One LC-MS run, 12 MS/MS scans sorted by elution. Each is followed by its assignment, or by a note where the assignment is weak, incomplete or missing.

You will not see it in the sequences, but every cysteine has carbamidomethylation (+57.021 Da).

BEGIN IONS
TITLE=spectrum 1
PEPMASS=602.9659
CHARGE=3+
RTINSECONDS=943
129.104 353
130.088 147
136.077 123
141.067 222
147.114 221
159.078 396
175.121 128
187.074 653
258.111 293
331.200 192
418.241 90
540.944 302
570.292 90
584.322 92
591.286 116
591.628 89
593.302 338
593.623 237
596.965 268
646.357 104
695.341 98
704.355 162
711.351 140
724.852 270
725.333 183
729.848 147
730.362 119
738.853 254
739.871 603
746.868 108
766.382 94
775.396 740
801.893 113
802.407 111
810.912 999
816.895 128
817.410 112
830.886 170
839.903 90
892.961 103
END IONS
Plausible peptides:
1. GEAAAERPGEAAVASSPSK and a sodium ion in place of a proton (+21.982 Da), position not fixed by the fragments	40%
Neutral mass: 1805.876 Da
Explained peaks: 147.114 [y1]; 331.200 [y3]; 704.355 [y14²⁺]; 739.871 [y15²⁺]; 775.396 [y16²⁺]; 810.912 [y17²⁺]; 540.944 [y17³⁺]; 187.074 [b2]; 258.111 [b3]; 738.853 [b16²⁺]; 830.886 [b18²⁺]; 129.104 [y1-H2O]; 130.088 [y1-NH3]; 695.341 [y14-H2O²⁺]; 766.382 [y16-H2O²⁺]; 802.407 [y17-NH3²⁺]; 729.848 [b16-H2O²⁺]; 159.078 [a2]; 596.965 [precursor-H2O³⁺]

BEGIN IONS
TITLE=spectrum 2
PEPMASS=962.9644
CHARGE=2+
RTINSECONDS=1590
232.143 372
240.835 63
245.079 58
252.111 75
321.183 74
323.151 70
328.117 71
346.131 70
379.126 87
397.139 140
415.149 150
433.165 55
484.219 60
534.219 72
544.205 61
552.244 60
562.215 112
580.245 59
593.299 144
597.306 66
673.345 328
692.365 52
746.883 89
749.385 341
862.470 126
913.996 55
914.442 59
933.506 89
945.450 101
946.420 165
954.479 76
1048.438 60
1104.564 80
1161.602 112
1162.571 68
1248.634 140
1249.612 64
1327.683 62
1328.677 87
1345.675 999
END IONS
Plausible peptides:
1. EDTSFPSGGNAIGVNSASSK	99%
Modified residues: none
Source protein: Protein enabled homolog (ENAH, Q8N8S7)
Neutral mass: 1923.914 Da
Order not shown by the fragments: E1-D2, G9-N10, N15-A17, S18-K20
Explained peaks: 321.183 [y3]; 593.299 [y6]; 692.365 [y7]; 749.385 [y8]; 862.470 [y9]; 933.506 [y10]; 1104.564 [y12]; 1161.602 [y13]; 1248.634 [y14]; 1345.675 [y15]; 673.345 [y15²⁺]; 746.883 [y16²⁺]; 245.079 [b2]; 346.131 [b3]; 433.165 [b4]; 1327.683 [y15-H2O]; 1328.677 [y15-NH3]; 328.117 [b3-H2O]; 415.149 [b4-H2O]; 562.215 [b5-H2O]; 484.219 [internal PSGGNA]

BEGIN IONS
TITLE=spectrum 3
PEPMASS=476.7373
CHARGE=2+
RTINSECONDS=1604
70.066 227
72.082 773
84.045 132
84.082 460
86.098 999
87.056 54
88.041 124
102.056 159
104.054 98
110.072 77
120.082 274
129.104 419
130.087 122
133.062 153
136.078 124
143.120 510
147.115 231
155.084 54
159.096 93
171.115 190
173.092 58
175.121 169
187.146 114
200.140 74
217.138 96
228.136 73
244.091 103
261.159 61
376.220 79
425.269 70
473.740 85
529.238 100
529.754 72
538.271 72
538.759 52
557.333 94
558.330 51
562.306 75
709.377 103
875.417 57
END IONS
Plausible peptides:
1. DQFWSAAK	80%
Neutral mass: 951.460 Da
Explained peaks: 147.115 [y1]; 376.220 [y4]; 562.306 [y5]; 709.377 [y6]; 244.091 [b2]; 129.104 [y1-H2O]; 130.087 [y1-NH3]; 200.140 [y2-H2O]; 88.041 [a1]; 84.045 [immonium Q-NH3]; 84.082 [immonium K-NH3]; 120.082 [immonium F]; 159.096 [immonium W]

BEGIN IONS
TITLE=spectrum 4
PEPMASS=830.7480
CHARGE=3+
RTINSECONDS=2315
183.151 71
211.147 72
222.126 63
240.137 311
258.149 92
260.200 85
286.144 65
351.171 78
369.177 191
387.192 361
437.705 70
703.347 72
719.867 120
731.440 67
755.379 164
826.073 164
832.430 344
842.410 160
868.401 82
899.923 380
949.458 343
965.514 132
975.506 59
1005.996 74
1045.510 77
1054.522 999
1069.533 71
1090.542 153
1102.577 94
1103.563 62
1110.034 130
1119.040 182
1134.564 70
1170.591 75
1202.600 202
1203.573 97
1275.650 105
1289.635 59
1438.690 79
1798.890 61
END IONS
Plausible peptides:
1. NGGGHINHSIFWTNLSPNGGGEPK	90%
Modified residues: none
Source protein: Superoxide dismutase [Mn], mitochondrial (SOD2, P04179)
Neutral mass: 2489.222 Da
Order not shown by the fragments: N1-S9, I10-F11, N14-L15, P17-K24
Explained peaks: 755.379 [y8]; 842.410 [y9]; 1069.533 [y11]; 1170.591 [y12]; 437.705 [b9²⁺]; 1134.564 [b11]

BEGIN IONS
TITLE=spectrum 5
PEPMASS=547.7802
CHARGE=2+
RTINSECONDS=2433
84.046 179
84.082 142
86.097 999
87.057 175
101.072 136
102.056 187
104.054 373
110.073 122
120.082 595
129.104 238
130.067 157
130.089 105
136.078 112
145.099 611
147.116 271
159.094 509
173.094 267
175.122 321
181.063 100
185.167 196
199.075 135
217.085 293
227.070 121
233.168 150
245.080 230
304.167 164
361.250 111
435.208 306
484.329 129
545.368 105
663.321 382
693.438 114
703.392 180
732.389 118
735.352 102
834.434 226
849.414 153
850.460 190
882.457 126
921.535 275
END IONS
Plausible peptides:
1. DEFGALESVK	45%
Neutral mass: 1093.546 Da
Explained peaks: 147.116 [y1]; 703.392 [y7]; 850.460 [y8]; 245.080 [b2]; 129.104 [y1-H2O]; 130.089 [y1-NH3]; 227.070 [b2-H2O]; 217.085 [a2]; 84.046 [immonium E-H2O]; 84.082 [immonium K-NH3]; 86.097 [immonium L/I]; 102.056 [immonium E]; 120.082 [immonium F]

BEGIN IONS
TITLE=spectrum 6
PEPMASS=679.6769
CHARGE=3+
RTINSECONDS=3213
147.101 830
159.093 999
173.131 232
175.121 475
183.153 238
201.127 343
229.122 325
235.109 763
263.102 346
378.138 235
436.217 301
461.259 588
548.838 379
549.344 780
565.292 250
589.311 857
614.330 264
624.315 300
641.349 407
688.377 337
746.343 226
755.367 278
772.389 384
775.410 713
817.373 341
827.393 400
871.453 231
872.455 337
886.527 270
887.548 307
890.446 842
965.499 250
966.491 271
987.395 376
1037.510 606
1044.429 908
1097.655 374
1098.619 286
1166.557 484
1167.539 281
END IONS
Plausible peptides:
1. K(carb)NGVQAMVEFDSVQSAQR	60%
2. (carb)-KNGVQAMVEFDSVQSAQR	25%
Source protein: Heterogeneous nuclear ribonucleoprotein L (HNRNPL, P14866)
Neutral mass: 2036.009 Da
Explained peaks (best match): 175.121 [y1]; 461.259 [y4]; 589.311 [y5]; 688.377 [y6]; 775.410 [y7]; 890.446 [y8]; 1037.510 [y9]; 1166.557 [y10]; 641.349 [b6]; 772.389 [b7]; 871.453 [b8]; 624.315 [b6-NH3]; 755.367 [b7-NH3]; 565.292 [b10-H2O²⁺]

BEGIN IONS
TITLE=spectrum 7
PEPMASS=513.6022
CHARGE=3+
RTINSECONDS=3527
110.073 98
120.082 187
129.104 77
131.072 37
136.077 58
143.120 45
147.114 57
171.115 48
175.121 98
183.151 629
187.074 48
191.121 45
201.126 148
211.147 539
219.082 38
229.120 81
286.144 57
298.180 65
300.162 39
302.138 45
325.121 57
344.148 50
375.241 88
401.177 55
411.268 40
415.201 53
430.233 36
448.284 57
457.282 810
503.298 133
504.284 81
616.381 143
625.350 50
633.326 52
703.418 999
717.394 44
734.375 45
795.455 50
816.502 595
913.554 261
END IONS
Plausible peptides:
1. IGGLSFETTEESLR	90%
Modified residues: none
Source protein: Heterogeneous nuclear ribonucleoproteins A2/B1 (HNRNPA2B1, P22626)
Neutral mass: 1537.785 Da
Order not shown by the fragments: I1-G2, G3-T8, S12-L13
Explained peaks: 175.121 [y1]; 375.241 [y3]; 504.284 [y4]; 633.326 [y5]; 734.375 [y6]; 171.115 [b2]; 143.120 [a2]; 120.082 [immonium F]

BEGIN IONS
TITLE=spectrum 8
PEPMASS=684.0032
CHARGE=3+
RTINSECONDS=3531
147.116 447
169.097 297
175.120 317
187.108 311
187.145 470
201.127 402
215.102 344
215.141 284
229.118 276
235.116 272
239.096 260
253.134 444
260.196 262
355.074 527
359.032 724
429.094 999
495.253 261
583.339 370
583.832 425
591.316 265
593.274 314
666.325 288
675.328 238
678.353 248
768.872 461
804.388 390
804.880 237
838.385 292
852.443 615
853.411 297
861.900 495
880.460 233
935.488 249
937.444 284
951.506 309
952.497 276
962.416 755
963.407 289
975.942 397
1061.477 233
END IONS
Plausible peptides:
1. VDIDAPDVDVHGPDWHLK with a sodium ion in place of a proton (+21.982 Da); the site is not settled	90%
Source protein: Neuroblast differentiation-associated protein AHNAK (AHNAK, Q09666)
Neutral mass: 2048.988 Da
Explained peaks: 147.116 [y1]; 260.196 [y2]; 583.339 [y4]; 852.443 [y7]; 495.253 [y8²⁺]; 768.872 [y13²⁺]; 804.388 [y14²⁺]; 861.900 [y15²⁺]; 975.942 [y17²⁺]; 215.102 [b2]; 962.416 [b9]; 1061.477 [b10]; 187.108 [a2]

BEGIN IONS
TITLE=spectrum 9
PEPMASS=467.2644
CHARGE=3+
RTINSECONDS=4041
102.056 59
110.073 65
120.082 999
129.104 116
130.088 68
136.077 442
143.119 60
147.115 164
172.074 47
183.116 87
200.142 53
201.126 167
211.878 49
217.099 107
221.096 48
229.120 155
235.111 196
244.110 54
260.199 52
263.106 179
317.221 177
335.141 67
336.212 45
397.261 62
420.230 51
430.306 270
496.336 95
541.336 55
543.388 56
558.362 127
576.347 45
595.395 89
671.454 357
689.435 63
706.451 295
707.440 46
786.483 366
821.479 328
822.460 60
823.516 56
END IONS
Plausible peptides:
1. YGNIEDLVVHIK	98%
Modified residues: none
Source protein: Alkyldihydroxyacetonephosphate synthase, peroxisomal (AGPS, O00116)
Neutral mass: 1398.771 Da
Order not shown by the fragments: Y1-G2, I4-E5, D6-L7
Explained peaks: 147.115 [y1]; 260.199 [y2]; 397.261 [y3]; 496.336 [y4]; 595.395 [y5]; 823.516 [y7]; 221.096 [b2]; 335.141 [b3]; 129.104 [y1-H2O]; 130.088 [y1-NH3]; 102.056 [immonium E]; 110.073 [immonium H]; 136.077 [immonium Y]

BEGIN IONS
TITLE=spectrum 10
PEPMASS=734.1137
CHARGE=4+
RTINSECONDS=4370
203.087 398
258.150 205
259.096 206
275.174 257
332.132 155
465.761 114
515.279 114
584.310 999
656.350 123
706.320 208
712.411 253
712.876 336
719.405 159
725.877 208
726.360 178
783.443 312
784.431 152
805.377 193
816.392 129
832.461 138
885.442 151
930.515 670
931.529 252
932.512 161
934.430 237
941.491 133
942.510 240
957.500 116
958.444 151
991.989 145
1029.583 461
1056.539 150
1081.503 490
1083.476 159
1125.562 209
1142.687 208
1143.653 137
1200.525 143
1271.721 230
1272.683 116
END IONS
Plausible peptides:
1. AMEEMN(deam)GKDLEGENIEIVFAKPPDQK	75%
2. AMEEMNGKDLEGEN(deam)IEIVFAKPPDQK	10%
Source protein: Heterogeneous nuclear ribonucleoprotein Q (SYNCRIP, O60506)
Neutral mass: 2932.426 Da
Explained peaks (best match): 275.174 [y2]; 584.310 [y5]; 712.411 [y6]; 783.443 [y7]; 930.515 [y8]; 465.761 [y8²⁺]; 1029.583 [y9]; 1271.721 [y11]; 203.087 [b2]; 332.132 [b3]; 816.392 [b22³⁺]; 258.150 [y2-NH3]; 259.096 [internal EE]

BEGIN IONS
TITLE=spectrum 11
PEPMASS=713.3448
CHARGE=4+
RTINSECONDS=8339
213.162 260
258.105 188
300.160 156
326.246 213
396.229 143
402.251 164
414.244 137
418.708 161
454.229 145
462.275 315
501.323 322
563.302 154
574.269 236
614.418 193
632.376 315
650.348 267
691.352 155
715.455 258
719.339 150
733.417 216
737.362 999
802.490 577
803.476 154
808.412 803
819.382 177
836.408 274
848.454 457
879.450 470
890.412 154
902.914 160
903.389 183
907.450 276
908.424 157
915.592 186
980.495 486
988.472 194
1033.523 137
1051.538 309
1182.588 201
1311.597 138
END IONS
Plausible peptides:
1. EK(carb)LCYVALDFEQEMATAASSSSLEK	85%
Modified residues: carbamylation on K2
Neutral mass: 2849.350 Da
Order not shown by the fragments: E1-L3, Y5-V6, L8-Q12, S21-K25
Explained peaks: 563.302 [y5]; 650.348 [y6]; 737.362 [y7]; 808.412 [y8]; 879.450 [y9]; 980.495 [y10]; 1051.538 [y11]; 1182.588 [y12]; 1311.597 [y13]; 414.244 [b3]; 574.269 [b4]; 836.408 [b6]; 418.708 [b6²⁺]; 907.450 [b7]; 454.229 [b7²⁺]; 1033.523 [y11-H2O]; 396.229 [b3-H2O]; 719.339 [b5-H2O]; 819.382 [b6-NH3]; 890.412 [b7-NH3]; 300.160 [internal ALD]

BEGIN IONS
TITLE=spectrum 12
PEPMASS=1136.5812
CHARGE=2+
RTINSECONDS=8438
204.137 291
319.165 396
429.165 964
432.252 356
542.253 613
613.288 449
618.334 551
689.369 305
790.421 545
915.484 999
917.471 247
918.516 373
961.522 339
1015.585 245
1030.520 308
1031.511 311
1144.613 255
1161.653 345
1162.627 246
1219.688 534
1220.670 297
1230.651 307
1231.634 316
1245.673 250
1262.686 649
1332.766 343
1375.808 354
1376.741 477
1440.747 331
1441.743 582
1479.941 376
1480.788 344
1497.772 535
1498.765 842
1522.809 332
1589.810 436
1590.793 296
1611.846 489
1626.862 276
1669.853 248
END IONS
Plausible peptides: unknown
Neutral mass: 2271.148 Da

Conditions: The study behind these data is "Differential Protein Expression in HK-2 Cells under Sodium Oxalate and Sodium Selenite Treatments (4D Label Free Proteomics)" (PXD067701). The sample was obtained from Homo sapiens. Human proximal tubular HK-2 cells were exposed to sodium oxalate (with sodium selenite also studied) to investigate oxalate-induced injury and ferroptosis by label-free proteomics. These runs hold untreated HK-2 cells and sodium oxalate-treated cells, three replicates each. Urea lysis, FASP trypsin digestion; nanoLC (EASY nLC 1200, 30 cm C18, 150 min gradient) on Q Exactive HF-X, data-dependent acquisition, HCD top 60. Sample details: strain: HK-2; material: cells. The proteins underwent trypsin digestion. Peptide fragmentation: HCD.